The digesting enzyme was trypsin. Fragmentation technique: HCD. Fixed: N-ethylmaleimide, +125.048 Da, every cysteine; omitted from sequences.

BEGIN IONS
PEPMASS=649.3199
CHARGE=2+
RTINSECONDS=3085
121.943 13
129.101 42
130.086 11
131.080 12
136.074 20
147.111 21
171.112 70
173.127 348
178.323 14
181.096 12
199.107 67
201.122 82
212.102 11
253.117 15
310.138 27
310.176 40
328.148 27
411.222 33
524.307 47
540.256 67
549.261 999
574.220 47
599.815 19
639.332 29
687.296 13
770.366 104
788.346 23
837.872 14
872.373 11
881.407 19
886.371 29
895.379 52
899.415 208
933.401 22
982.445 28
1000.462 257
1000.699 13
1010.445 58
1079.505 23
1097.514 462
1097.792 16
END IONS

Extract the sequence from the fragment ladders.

Given a precursor m/z of 649.3199 and a charge of 2+, the neutral mass equals 1296.625 Da.

The y-ion series, read from the C-terminus, with a start of 19.018 (water plus a proton):
y1 147.111: +128.093 = K
y2 310.176: +163.065 = Y
y3 411.222: +101.046 = T
y4 524.307: +113.085 = L/I
y5 639.332: +115.025 = D
y6 770.366: +131.034 = M
y7 899.415: +129.049 = E
y8 1000.462: +101.047 = T
y9 1097.514: +97.052 = P
MH+ exceeds the last y ion by 200.12, corresponding to a gap that may be L/I + S, or T + V (this step gives no order)

Putting the steps together: (200.12 Da)PTEMDLTYK. This is not a full sequence. Mass does not tell L from I, so L stands for either.

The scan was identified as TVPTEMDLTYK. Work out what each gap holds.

Gap 200.12 -> TV (200.116)
The whole peptide comes to 1296.627 Da, against 1296.625 measured.

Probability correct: 99%
Assignments: 129.101 y1-H2O, 130.086 y1-NH3, 136.074 imm(Y), 147.111 y1, 171.112 int. PT-CO, 173.127 a2, 181.096 int. PT-H2O, 199.107 int. PT, 201.122 b2, 310.138 int. PTE-H2O, 310.176 y2, 328.148 int. PTE, 411.222 y3, 524.307 y4, 540.256 y9-H2O(2+), 549.261 y9(2+), 574.220 int. PTEMD, 639.332 y5, 687.296 int. PTEMDL, 770.366 y6, 881.407 y7-H2O, 899.415 y7, 982.445 y8-H2O, 1000.462 y8, 1079.505 y9-H2O, 1097.514 y9